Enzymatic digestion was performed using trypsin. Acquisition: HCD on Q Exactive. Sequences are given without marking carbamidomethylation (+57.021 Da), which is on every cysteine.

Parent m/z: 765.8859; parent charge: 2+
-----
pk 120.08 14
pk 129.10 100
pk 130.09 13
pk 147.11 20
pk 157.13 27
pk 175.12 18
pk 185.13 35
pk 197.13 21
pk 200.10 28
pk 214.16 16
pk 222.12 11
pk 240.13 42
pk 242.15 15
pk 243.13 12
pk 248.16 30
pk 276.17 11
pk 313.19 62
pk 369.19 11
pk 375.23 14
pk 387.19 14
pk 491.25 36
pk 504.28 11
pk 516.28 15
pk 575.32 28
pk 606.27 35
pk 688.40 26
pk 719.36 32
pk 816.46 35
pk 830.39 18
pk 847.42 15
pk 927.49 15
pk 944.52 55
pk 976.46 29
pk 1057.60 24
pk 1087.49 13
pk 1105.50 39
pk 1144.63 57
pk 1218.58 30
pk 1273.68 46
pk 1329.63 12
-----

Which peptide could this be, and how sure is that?
IAQLEEQLDNETK, 0.99

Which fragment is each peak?
129.10	y1-H2O+
130.09	y1-NH3+
147.11	y1+
157.13	a2+
185.13	b2+
200.10	int. AQ
214.16	int. QL-CO
242.15	int. QL
243.13	int. LE
248.16	y2+
313.19	b3+
491.25	y4+
606.27	y5+
719.36	y6+
830.39	y7-NH3+
847.42	y7+
976.46	y8+
1087.49	y9-H2O+
1105.50	y9+
1218.58	y10+
Likely also present: EKESLQQLAEVTR/2 at m/z 765.91, with y1+ 175.12, y2+ 276.17, y3+ 375.23, y4+ 504.28, y5+ 575.32, y6+ 688.40, y7+ 816.46, y8+ 944.52, y9+ 1057.60, y10+ 1144.63, y11+ 1273.68